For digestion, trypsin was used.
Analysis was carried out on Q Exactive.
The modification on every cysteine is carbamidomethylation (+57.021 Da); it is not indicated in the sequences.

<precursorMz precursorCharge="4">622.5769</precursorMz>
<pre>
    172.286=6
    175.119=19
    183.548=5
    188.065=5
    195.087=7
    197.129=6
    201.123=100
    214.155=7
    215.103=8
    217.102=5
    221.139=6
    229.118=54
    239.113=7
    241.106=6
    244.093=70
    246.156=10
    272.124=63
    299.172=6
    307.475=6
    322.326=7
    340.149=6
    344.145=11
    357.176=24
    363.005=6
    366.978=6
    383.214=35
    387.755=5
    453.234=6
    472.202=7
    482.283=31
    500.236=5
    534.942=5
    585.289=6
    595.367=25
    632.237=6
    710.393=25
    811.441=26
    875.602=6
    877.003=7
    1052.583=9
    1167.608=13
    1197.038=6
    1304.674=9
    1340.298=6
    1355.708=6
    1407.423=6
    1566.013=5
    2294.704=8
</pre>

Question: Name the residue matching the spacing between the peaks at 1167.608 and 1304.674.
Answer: They sit 137.066 apart, and that matches histidine (H) (residue mass 137.059).

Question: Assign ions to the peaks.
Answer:
175.119 y1
246.156 y2
383.214 y3
482.283 y4
595.367 y5
710.393 y6
811.441 y7
1052.583 y9
1167.608 y10
1304.674 y11
272.124 b3
500.236 b5
344.145 internal DLD
357.176 internal LDQ
472.202 internal DLDQ

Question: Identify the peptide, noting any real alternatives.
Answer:
#1 GVDLDQLLDLTHDQLTDLVHAR (0.99)